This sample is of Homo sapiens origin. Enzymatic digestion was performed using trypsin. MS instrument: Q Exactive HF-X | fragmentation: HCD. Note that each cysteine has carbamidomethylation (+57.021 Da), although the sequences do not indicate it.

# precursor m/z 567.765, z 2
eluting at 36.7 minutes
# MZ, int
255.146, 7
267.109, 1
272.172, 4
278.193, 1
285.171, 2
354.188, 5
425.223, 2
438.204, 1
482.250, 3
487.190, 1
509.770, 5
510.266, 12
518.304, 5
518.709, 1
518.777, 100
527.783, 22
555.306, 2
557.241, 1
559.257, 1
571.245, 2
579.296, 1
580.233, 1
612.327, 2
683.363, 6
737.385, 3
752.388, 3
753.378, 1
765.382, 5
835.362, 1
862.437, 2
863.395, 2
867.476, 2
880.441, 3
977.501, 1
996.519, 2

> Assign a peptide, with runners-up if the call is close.
RQS[Phospho]AGPWPR
Est. probability: 0.99

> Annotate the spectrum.
255.146 (y2-NH3) | 272.172 (y2) | 285.171 (b2) | 354.188 (b3-H3PO4) | 425.223 (b4-H3PO4) | 482.250 (b5-H3PO4) | 518.777 (precursor-H3PO4^2) | 555.306 (y4) | 559.257 (precursor-NH3^2) | 579.296 (b6-H3PO4) | 580.233 (b5) | 612.327 (y5) | 683.363 (y6) | 752.388 (y7-H3PO4) | 765.382 (b7-H3PO4) | 862.437 (b8-H3PO4) | 880.441 (y8-H3PO4)

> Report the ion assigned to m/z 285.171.
m/z 285.171, ion b2, the first 2 residues (RQ), charge 1+.

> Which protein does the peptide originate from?
RAS protein activator like-3 (RASAL3, Q86YV0), residues 829 to 837.

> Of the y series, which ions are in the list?
y2, y4, y5 and y6.